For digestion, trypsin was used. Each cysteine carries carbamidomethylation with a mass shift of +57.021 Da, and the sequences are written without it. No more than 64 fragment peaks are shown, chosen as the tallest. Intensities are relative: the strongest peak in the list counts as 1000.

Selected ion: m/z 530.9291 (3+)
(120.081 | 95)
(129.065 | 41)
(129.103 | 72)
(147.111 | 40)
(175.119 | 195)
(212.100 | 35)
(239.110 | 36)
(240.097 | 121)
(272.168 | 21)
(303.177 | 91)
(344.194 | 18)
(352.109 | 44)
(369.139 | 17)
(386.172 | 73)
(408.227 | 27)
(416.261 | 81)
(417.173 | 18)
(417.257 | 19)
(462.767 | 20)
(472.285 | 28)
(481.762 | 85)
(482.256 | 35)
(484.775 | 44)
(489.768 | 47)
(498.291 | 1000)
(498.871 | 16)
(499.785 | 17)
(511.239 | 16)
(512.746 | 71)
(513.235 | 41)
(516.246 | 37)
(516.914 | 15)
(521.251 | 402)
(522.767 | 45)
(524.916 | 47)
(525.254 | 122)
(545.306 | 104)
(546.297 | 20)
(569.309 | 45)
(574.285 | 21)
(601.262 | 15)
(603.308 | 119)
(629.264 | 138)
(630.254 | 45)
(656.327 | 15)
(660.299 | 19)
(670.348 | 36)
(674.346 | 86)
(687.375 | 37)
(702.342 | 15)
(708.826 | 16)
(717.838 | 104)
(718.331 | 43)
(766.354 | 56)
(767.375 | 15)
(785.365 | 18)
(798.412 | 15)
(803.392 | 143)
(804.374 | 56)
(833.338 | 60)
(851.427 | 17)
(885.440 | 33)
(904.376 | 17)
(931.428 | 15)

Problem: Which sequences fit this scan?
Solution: RGGDGGEFGATTGRPR
Probability: 99%

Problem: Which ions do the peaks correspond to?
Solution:
| m/z | ion |
|---|---|
| 175.119 | y(1) +R |
| 272.168 | y(2) +P |
| 687.375 | y(6) |
| 344.194 | y(6)²⁺ |
| 408.227 | y(8)²⁺ +GA |
| 481.762 | y(9)²⁺ +F |
| 603.308 | y(12)²⁺ +GGE |
| 717.838 | y(15)²⁺ +GGD |
| 386.172 | b(4) |
| 629.264 | b(7) +GGE |
| 833.338 | b(9) +FG |
| 417.173 | b(9)²⁺ |
| 904.376 | b(10) +A |
| 660.299 | b(14)²⁺ |
| 708.826 | b(15)²⁺ +P |
| 569.309 | y(5)-NH3 |
| 670.348 | y(6)-NH3 |
| 798.412 | y(8)-NH3 |
| 601.262 | a(7) |
| 524.916 | prec-H2O³⁺ |
| 525.254 | prec-NH3³⁺ |
| 120.081 | F immonium |

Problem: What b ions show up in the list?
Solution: b4, b7, b9, b10, b14 and b15.

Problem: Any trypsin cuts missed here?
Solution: 1 missed, following R1.

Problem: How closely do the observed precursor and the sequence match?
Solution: Theoretical m/z 530.9292; mass error -0.2 ppm.